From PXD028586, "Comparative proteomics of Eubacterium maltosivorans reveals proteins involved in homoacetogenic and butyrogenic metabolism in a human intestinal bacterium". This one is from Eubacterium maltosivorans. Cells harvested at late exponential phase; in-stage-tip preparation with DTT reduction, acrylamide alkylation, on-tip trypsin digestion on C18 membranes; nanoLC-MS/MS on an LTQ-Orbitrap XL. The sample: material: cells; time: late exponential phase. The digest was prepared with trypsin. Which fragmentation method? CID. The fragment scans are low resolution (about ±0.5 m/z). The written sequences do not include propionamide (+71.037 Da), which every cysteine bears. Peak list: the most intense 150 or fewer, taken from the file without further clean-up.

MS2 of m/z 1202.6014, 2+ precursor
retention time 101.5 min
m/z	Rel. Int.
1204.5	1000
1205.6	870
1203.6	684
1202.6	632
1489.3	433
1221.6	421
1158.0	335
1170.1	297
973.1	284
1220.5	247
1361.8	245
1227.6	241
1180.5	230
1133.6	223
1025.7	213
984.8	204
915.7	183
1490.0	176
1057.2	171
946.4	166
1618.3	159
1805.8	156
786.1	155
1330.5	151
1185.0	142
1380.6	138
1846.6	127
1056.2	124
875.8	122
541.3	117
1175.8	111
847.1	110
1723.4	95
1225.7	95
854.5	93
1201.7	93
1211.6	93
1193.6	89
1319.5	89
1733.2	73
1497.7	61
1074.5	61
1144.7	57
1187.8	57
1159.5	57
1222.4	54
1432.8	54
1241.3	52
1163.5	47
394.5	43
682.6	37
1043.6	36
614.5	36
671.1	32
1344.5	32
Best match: KDNVTIDEGAAESQAQTALDSLK
Probability correct: 90%
Modifications: none
Calculated monoisotopic mass: 2403.1765 Da
Cleavages seen: 8 of 22
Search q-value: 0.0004
Protein: peptidylprolyl isomerase (CPZ25_009215, A0A4P9C9R7)
Organism: Eubacterium maltosivorans
Ions assigned: 1489.3 y15+; 1361.8 y13+; 946.4 y9+; 786.1 b7+; 1330.5 b13+; 1846.6 y18+; 1193.6 prec-H2O++; 1074.5 y10+; 1432.8 y14+; 1043.6 b10+; 671.1 b6+; 1344.5 y13-NH3+